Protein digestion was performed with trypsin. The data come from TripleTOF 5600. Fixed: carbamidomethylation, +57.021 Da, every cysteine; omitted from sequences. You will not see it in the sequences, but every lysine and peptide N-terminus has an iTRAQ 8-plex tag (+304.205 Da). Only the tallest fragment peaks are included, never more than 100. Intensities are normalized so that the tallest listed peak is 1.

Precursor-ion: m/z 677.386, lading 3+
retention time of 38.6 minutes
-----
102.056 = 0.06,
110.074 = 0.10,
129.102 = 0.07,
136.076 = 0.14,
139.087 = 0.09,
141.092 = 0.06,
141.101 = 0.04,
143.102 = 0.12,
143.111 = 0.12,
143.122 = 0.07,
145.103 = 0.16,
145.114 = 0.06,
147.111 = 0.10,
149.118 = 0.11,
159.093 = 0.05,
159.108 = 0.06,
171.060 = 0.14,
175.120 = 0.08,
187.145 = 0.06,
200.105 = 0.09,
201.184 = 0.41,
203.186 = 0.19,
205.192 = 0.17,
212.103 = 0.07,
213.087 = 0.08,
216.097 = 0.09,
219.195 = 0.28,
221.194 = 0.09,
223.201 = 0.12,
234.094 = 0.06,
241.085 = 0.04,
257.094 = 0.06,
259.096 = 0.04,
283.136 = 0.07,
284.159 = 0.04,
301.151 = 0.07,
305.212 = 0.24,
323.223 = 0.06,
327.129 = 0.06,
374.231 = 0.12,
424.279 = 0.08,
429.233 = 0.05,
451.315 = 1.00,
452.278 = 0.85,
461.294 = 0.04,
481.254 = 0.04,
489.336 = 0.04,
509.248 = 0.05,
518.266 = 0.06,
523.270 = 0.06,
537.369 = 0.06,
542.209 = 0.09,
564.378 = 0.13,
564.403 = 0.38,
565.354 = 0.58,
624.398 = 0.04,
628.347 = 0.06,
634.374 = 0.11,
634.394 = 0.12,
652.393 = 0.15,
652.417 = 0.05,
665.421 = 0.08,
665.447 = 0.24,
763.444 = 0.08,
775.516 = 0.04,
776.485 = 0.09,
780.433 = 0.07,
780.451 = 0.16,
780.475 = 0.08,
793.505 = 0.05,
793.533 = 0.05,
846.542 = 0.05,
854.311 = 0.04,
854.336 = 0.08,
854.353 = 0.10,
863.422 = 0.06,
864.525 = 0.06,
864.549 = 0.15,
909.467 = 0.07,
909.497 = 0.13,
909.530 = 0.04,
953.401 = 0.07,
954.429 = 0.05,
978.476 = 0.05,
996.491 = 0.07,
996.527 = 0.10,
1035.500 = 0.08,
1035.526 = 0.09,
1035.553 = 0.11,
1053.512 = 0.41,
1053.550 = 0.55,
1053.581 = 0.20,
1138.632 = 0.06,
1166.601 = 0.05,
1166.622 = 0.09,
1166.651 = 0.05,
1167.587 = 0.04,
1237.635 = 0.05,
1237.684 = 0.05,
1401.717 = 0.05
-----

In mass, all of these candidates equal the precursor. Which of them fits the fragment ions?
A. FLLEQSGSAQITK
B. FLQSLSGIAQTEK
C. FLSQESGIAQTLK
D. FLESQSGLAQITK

(C)
b and y ion matches: 8 for A, 4 for B, 14 for C and 11 for D.

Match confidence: strong
What each peak is:
451.315 → y1
452.278 → b1
565.354 → b2
1053.550 → b7
564.403 → y2
665.447 → y3
305.212 → cleaved tag
780.451 → b4
864.549 → y5
652.393 → b3
909.497 → b5
634.394 → b3-H2O
1035.553 → b7-H2O
996.527 → b6
1166.622 → b8
776.485 → y4-NH3
216.097 → int(SQ)
424.279 → a1
301.151 → int(AQT)
283.136 → int(AQT-H2O)
1138.632 → a8
537.369 → a2
1237.684 → b9
846.542 → y5-H2O
793.505 → y4
624.398 → a3